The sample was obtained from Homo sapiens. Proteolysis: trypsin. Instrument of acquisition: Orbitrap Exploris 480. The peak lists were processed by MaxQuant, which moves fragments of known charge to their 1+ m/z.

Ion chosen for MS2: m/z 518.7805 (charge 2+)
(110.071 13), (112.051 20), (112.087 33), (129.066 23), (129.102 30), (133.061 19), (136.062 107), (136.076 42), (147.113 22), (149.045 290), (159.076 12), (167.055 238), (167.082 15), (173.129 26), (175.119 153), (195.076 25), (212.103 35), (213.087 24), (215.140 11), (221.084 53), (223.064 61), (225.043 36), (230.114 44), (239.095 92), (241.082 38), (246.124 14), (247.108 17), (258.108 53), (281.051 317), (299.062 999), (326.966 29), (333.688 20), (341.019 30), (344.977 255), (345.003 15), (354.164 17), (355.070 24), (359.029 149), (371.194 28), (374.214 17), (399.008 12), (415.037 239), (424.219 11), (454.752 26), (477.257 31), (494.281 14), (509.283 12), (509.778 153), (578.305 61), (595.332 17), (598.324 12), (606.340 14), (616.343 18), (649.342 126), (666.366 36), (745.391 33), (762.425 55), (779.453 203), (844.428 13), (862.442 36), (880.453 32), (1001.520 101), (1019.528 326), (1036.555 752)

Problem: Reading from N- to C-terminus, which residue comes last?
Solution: Arginine, R.

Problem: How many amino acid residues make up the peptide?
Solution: 8 residues long.

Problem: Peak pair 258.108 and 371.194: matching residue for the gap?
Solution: The observed gap, 113.086, agrees with the residue mass of leucine or isoleucine (L/I), 113.084.

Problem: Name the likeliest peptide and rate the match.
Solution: QEIATYRR
Estimated probability: 99%

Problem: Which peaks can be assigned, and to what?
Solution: [(112.087, "immonium R-17"), (136.076, "immonium Y"), (175.119, "y1"), (230.114, "a2"), (241.082, "b2-17"), (258.108, "b2"), (333.688, "y5^2+"), (354.164, "b3-17"), (371.194, "b3"), (424.219, "b4-18"), (454.752, "y7^2+"), (477.257, "y3-17"), (494.281, "y3"), (509.778, "precursor-18^2+"), (578.305, "y4-17"), (595.332, "y4"), (649.342, "y5-17"), (666.366, "y5"), (762.425, "y6-17"), (779.453, "y6"), (844.428, "b7-18"), (862.442, "b7"), (1036.555, "precursor")]

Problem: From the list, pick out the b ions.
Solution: b2, b3 and b7.

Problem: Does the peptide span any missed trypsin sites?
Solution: Total missed: 1 (after R7).